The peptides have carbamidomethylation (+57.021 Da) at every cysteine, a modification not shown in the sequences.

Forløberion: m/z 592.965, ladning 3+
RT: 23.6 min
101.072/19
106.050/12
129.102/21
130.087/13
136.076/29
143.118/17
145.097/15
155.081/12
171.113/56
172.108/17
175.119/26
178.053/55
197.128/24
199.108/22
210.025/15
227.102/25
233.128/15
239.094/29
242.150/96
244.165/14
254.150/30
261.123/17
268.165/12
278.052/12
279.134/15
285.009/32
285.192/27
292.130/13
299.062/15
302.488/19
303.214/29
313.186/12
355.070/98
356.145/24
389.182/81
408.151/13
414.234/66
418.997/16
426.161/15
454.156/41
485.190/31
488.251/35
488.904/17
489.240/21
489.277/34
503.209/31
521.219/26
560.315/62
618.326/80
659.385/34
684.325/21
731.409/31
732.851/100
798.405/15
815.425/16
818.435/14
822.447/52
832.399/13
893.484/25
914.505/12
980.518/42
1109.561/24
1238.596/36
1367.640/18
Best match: LGAAPEEESAYVAGEKR, 99%
Modifications: none
Formula: C76H121N21O28
Calculated monoisotopic mass: 1775.8690 Da
Intensity explained: 42%
Backbone bonds with an ion: 15 of 16
Protein: NSFL1 cofactor p47 (NSFL1C, Q9UNZ2)
Location: 157-173
Taxon: Homo sapiens
Precursor neutral mass: 1775.873 Da
Fragment annotation:
101.072/19 ?
106.050/12 ?
129.102/21 ?
130.087/13 ?
136.076/29 Imm-Y
143.118/17 a2
145.097/15 ?
155.081/12 ?
171.113/56 b2
172.108/17 ?
175.119/26 y1
178.053/55 ?
197.128/24 ?
199.108/22 ?
210.025/15 ?
227.102/25 ?
233.128/15 ?
239.094/29 ?
242.150/96 b3
244.165/14 ?
254.150/30 ?
261.123/17 ?
268.165/12 ?
278.052/12 ?
279.134/15 ?
285.009/32 ?
285.192/27 a4
292.130/13 ?
299.062/15 ?
302.488/19 ?
303.214/29 y2
313.186/12 b4
355.070/98 ?
356.145/24 int(PEE)
389.182/81 ?
408.151/13 ?
414.234/66 ?
418.997/16 ?
426.161/15 ?
454.156/41 ?
485.190/31 int(PEEE)
488.251/35 ?
488.904/17 ?
489.240/21 ?
489.277/34 y4
503.209/31 ?
521.219/26 ?
560.315/62 y5
618.326/80 ?
659.385/34 y6
684.325/21 y12^2
731.409/31 ?
732.851/100 y13^2
798.405/15 ?
815.425/16 ?
818.435/14 ?
822.447/52 y7
832.399/13 y16^2
893.484/25 y8
914.505/12 ?
980.518/42 y9
1109.561/24 y10
1238.596/36 y11
1367.640/18 y12

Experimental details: The sample was sourced from Homo sapiens. Enzyme used for proteolysis: trypsin. The measurements were made on Q Exactive.